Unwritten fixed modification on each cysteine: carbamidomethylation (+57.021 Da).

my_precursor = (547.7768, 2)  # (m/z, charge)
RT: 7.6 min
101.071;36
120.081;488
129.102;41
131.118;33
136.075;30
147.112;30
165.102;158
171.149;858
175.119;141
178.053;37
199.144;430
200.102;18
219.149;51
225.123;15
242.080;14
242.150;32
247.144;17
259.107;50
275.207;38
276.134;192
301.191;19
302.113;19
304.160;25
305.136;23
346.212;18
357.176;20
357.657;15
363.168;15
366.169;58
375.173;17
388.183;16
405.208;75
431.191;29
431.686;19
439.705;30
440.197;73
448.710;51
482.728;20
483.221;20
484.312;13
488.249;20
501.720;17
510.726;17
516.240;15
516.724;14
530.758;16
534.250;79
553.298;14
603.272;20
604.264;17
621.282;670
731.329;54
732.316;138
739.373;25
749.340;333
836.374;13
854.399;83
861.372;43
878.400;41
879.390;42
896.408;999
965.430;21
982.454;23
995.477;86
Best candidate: VVFQSETER (99%)
Chemical formula: C47H75N13O17
Monoisotopic mass: 1093.5404 Da
Error: -1.2 ppm
Matched intensity: 83%
Organism: Dictyostelium discoideum
Order not shown by the fragments: none
Labelled peaks:
ion	m/z
y(1)	175.119
y(2)	304.160
y(3)	405.208
y(4)	534.250
y(5)	621.282
y(6)	749.340
y(6)^2	375.173
y(7)	896.408
y(7)^2	448.710
y(8)	995.477
b(2)	199.144
b(3)	346.212
y(3)-NH3	388.183
y(4)-H2O	516.240
y(5)-H2O	603.272
y(6)-H2O	731.329
y(6)-NH3	732.316
y(6)-H2O^2	366.169
y(7)-H2O	878.400
y(7)-NH3	879.390
y(7)-H2O^2	439.705
y(7)-NH3^2	440.197
a(2)	171.149
int VF-CO	219.149
int VF	247.144
int FQ	276.134
int FQS	363.168
imm. Q	101.071
imm. F	120.081

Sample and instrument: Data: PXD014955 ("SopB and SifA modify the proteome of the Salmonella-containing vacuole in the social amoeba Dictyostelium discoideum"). Organisms in this study: Dictyostelium discoideum and Salmonella enterica subsp. enterica serovar Typhimurium str. 14028S. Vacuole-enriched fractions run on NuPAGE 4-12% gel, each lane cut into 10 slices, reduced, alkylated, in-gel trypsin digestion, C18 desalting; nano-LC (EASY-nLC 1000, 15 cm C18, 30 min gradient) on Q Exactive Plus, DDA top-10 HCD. Conditions of this sample: fraction: gel slice 1. Proteins were subjected to digestion with trypsin. MS2 fragmentation method: HCD.